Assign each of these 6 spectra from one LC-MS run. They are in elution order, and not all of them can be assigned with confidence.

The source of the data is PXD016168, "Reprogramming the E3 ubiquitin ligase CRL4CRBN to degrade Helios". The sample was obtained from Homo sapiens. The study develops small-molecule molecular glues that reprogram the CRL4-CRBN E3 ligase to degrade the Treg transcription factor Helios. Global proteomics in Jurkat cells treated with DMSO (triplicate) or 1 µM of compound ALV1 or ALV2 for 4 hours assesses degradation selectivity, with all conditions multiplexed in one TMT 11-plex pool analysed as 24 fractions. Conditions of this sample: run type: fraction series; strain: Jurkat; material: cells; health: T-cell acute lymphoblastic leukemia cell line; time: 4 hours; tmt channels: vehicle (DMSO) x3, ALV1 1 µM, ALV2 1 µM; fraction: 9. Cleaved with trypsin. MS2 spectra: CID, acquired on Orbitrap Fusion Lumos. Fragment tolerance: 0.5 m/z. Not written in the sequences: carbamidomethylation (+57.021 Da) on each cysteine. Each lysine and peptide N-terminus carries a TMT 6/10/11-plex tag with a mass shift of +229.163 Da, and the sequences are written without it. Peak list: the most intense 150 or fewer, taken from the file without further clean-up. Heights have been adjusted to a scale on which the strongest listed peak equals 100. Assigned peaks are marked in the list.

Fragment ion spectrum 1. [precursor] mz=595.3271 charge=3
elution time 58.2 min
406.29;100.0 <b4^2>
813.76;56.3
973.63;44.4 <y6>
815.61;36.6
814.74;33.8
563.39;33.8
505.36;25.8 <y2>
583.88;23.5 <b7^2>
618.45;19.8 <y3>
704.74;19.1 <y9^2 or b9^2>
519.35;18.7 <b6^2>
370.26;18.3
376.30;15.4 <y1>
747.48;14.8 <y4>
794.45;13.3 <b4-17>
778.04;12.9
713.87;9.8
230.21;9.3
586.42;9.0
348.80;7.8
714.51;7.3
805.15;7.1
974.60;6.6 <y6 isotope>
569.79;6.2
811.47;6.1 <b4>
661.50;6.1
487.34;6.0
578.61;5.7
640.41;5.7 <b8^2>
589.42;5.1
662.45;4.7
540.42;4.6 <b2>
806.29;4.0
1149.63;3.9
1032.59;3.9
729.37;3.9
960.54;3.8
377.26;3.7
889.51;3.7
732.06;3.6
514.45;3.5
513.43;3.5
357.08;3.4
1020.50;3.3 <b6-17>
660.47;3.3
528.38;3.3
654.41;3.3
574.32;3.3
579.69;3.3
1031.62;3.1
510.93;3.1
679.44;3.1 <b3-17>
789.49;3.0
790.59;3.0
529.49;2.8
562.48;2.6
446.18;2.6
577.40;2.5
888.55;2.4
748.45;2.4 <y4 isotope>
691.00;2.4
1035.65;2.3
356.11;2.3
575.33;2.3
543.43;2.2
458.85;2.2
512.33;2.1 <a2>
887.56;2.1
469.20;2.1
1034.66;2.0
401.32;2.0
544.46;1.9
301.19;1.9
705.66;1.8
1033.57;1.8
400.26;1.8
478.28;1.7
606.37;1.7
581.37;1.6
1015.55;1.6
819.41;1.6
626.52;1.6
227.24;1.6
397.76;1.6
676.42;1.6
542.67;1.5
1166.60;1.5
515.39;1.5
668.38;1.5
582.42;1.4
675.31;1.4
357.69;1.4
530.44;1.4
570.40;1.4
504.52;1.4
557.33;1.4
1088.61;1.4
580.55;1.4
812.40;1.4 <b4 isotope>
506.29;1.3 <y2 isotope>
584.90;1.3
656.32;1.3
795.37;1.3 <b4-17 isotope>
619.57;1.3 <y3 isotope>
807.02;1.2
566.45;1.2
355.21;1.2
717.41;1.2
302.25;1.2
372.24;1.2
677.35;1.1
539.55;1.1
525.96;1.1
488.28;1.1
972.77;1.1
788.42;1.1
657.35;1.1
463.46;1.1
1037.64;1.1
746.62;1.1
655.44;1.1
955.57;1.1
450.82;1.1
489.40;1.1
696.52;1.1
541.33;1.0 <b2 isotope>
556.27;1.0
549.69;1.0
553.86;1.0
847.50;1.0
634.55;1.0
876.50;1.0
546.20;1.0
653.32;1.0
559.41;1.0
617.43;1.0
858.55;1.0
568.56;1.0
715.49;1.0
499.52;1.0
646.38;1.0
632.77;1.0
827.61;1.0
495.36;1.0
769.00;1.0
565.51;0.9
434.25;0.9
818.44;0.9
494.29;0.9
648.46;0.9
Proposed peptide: FYRDPEEIEK, confident, 99%
Explained intensity: 41% | Backbone bonds with an ion: 6 of 9

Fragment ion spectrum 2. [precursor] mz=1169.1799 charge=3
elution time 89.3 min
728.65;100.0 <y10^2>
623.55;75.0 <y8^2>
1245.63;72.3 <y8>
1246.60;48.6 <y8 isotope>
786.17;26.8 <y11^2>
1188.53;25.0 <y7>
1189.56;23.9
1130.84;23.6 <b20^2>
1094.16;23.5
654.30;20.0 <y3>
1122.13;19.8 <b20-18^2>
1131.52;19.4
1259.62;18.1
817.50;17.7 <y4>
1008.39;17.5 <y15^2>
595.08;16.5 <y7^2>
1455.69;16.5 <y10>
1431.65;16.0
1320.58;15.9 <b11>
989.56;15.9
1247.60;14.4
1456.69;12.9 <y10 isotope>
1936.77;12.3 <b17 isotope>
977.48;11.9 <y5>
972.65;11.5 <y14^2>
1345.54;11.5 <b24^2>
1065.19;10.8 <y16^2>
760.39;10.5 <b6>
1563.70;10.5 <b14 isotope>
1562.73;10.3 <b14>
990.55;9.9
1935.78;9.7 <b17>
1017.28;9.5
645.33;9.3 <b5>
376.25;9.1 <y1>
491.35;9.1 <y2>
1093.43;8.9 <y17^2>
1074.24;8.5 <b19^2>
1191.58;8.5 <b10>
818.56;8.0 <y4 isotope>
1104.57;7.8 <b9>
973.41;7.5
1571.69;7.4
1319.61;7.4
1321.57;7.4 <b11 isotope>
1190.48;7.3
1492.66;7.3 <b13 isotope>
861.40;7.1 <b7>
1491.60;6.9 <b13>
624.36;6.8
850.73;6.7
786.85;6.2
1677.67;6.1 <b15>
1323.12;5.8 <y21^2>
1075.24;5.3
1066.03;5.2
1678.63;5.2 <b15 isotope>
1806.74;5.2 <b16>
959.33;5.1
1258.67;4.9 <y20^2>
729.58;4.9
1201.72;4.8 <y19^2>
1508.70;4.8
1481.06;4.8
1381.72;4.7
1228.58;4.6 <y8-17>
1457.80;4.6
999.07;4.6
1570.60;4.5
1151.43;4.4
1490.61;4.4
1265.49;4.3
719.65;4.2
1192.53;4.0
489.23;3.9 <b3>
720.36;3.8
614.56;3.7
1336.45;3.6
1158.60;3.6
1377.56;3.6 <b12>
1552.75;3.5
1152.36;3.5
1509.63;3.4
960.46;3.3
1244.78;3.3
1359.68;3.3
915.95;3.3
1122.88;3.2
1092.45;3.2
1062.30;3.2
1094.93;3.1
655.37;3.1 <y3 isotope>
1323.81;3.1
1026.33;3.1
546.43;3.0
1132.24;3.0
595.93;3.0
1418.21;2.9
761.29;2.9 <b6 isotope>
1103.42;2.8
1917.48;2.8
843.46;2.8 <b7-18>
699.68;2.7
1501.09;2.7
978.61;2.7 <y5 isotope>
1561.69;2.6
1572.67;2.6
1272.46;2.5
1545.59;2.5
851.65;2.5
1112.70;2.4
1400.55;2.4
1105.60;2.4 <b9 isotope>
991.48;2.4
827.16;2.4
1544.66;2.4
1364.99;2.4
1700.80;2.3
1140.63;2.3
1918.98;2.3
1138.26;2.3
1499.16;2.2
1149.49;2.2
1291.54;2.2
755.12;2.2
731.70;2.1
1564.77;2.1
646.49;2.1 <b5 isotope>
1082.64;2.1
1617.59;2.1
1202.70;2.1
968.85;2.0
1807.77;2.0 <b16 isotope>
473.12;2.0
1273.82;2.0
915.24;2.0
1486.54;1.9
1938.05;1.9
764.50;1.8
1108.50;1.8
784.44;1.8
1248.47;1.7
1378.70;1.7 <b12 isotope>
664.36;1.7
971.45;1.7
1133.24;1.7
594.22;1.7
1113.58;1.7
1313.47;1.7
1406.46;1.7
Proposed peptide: GDSGVDTQ(+0.98)NSEGNADEEDPLGPNCYYDK, possible, 40%; alternatively GDSGVDTQN(+0.98)SEGNADEEDPLGPNCYYDK, unlikely, 30%; alternatively GDSGVDTQNSEGN(+0.98)ADEEDPLGPNCYYDK, unlikely, 20%
The peaks do not settle the modification site.
Protein: Protein LSM14 homolog A (LSM14A, Q8ND56)

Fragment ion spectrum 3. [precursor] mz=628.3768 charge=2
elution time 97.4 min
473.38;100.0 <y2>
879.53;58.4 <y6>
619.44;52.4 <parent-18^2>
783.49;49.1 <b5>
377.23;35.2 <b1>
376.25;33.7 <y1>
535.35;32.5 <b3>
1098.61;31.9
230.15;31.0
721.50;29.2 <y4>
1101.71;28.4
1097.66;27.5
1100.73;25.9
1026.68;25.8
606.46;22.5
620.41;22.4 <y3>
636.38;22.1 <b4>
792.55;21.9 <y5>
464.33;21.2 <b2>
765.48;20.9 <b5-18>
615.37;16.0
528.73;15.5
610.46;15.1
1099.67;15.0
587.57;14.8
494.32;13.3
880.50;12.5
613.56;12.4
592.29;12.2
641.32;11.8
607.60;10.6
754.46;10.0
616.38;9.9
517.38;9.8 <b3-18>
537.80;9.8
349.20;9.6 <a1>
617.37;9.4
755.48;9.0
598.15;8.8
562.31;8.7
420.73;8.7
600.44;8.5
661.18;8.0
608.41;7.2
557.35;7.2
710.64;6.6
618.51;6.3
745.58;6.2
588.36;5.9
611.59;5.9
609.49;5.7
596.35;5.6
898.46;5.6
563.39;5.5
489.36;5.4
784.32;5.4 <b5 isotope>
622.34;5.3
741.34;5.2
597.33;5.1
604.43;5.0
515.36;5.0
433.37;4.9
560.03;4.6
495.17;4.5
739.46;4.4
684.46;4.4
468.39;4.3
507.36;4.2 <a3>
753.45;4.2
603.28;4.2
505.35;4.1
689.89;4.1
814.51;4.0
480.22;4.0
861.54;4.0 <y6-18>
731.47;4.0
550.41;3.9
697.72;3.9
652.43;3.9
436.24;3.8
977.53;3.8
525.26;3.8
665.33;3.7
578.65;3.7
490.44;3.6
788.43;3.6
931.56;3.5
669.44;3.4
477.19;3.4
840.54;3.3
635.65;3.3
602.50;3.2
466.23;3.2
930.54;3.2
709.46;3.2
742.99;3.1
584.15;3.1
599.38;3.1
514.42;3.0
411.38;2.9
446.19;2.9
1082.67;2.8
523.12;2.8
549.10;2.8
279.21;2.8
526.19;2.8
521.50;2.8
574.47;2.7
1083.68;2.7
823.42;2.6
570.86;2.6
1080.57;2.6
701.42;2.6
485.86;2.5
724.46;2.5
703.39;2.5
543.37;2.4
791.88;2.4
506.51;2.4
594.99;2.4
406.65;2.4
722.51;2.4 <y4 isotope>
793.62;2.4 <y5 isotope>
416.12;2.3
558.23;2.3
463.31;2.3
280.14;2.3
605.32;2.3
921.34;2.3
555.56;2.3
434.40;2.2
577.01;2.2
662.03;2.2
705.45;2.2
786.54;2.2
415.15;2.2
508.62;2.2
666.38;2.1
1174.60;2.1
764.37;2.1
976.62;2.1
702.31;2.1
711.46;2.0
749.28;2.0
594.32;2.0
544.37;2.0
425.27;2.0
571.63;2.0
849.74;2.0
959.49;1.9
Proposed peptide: FSATFPK, confident, 99%
Explained intensity: 41% | Backbone bonds with an ion: 6 of 6

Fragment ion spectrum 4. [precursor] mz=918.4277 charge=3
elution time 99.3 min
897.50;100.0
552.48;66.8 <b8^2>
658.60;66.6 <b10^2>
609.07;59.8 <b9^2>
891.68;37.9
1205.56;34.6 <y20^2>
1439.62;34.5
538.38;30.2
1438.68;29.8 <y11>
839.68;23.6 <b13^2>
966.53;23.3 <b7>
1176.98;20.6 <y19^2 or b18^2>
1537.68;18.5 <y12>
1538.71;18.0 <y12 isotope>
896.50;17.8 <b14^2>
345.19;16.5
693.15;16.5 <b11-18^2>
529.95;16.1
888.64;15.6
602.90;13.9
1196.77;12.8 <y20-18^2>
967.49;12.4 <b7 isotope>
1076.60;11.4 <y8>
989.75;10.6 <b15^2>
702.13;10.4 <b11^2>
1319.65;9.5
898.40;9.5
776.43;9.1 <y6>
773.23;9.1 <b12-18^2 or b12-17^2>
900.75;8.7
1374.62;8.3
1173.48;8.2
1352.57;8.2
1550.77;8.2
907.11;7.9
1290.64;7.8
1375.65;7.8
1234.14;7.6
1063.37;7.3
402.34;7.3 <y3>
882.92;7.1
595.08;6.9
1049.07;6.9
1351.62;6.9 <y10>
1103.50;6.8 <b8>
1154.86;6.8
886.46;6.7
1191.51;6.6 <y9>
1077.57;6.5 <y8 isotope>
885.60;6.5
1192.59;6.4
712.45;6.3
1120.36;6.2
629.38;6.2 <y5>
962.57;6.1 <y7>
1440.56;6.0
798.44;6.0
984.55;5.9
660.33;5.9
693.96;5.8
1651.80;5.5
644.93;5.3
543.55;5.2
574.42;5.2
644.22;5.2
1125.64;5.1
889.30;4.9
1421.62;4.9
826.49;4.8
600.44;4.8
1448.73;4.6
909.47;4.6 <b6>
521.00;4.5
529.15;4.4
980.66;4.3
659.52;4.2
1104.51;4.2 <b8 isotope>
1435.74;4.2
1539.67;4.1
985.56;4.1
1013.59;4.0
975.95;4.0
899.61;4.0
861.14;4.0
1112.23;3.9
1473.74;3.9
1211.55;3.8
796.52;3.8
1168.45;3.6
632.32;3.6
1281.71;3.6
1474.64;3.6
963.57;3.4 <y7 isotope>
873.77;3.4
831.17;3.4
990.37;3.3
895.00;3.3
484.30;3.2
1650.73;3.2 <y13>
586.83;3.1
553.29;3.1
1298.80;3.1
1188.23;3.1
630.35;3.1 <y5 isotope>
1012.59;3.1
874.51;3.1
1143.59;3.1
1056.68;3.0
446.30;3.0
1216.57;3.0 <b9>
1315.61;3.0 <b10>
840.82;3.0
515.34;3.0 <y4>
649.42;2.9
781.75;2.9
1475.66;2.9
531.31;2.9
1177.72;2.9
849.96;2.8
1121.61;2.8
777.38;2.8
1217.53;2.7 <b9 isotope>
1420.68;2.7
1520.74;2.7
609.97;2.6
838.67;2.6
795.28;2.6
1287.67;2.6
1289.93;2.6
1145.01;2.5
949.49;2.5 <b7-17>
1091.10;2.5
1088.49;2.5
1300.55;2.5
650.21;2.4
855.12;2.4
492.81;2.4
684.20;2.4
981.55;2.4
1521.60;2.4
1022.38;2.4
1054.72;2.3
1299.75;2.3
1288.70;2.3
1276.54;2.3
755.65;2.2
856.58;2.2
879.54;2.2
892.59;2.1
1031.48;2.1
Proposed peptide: NGETYN(+0.98)GHLVSCDNWM(+15.99)NINLR, likely, 80%; alternatively N(+0.98)GETYNGHLVSCDNWM(+15.99)NINLR, unlikely, 15%
The peaks do not settle the modification site.
Protein: U6 snRNA-associated Sm-like protein LSm4 (LSM4, Q9Y4Z0)

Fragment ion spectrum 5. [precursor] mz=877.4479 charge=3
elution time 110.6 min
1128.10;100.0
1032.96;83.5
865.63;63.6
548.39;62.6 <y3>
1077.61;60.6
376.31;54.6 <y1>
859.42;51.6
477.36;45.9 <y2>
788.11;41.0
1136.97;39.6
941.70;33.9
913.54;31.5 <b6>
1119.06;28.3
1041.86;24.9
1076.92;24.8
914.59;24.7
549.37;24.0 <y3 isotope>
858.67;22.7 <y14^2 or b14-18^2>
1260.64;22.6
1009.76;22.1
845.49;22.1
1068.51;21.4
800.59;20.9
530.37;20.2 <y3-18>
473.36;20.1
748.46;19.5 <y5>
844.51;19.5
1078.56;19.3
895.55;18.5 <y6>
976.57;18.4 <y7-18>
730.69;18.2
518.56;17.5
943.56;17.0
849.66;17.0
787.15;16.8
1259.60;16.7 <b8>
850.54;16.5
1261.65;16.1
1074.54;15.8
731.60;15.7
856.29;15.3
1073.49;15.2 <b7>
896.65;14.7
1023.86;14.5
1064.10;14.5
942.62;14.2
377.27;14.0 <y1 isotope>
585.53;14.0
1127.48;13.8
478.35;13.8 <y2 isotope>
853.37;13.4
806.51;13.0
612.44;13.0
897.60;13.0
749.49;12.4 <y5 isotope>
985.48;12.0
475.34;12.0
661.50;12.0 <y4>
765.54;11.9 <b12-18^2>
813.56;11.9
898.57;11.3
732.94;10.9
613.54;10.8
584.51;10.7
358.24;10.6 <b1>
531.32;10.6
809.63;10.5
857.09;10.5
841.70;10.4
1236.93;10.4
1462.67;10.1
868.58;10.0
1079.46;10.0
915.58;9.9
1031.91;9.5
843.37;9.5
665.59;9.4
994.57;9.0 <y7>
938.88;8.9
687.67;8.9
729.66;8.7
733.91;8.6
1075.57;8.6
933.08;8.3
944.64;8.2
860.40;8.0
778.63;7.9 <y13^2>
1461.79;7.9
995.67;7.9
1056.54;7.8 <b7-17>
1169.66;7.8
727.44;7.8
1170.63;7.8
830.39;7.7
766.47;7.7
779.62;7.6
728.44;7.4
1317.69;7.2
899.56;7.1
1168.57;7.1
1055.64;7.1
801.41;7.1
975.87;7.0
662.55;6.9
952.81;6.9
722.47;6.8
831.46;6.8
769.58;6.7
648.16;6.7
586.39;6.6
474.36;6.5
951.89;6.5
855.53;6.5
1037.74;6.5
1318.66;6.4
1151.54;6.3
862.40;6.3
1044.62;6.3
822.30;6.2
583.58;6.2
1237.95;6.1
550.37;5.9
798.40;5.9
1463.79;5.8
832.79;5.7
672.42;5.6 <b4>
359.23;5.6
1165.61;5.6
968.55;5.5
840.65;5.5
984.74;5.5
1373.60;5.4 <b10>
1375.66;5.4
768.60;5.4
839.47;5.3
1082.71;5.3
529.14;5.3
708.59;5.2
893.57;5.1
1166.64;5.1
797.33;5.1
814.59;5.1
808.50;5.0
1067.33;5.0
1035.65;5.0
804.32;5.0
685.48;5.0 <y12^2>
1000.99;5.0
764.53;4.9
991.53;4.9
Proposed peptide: QQGEQICWGGSSSVM(+15.99)SLATK picked at isotope +2, probable, 95%
Explained intensity: 22% | Backbone bonds with an ion: 13 of 19 | Protein: HAUS augmin-like complex subunit 7 (HAUS7, Q99871)

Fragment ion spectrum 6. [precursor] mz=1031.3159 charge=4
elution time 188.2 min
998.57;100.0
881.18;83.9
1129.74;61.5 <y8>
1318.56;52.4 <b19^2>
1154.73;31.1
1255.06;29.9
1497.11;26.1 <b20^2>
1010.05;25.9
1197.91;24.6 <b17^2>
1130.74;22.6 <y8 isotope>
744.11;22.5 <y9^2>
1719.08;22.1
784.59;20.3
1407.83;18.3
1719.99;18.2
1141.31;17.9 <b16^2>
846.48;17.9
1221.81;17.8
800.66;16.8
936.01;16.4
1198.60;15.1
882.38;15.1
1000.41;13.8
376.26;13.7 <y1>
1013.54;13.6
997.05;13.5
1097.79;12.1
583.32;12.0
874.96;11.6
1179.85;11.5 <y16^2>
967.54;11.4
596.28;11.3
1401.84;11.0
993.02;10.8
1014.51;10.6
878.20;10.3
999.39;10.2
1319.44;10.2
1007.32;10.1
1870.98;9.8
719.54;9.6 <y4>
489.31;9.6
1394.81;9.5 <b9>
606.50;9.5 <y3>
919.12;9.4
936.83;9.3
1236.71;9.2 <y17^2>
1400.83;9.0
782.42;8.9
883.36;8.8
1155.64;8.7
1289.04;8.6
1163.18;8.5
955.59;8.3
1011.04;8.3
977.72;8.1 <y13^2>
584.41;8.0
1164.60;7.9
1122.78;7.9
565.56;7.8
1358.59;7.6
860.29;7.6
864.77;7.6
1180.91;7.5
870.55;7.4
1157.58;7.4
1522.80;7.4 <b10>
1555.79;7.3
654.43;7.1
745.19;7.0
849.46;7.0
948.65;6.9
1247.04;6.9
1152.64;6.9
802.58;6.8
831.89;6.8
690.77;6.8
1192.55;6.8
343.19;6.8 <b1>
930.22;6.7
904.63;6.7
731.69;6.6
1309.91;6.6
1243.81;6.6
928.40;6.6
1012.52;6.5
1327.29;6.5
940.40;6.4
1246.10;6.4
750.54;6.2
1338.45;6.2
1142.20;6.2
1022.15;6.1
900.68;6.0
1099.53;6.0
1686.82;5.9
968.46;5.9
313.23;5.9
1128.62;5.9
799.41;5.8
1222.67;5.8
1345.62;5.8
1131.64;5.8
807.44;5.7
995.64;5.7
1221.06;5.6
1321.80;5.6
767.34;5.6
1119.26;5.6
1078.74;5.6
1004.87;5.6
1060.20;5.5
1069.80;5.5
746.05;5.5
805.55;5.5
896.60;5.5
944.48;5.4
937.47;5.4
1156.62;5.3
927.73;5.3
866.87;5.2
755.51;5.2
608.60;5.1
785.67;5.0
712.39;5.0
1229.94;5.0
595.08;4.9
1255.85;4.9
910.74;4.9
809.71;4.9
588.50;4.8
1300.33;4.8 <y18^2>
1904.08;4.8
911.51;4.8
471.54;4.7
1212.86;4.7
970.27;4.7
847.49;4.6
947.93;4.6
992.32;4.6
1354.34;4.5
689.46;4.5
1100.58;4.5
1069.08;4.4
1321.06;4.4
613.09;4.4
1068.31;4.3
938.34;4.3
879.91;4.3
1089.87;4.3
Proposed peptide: ILQM(+15.99)EEEYIQQLCEDIIQLKPDVVITEK picked at isotope +1, confident, 98%
Explained intensity: 20% | Backbone bonds with an ion: 13 of 27 | Protein: T-complex protein 1 subunit gamma (CCT3, P49368)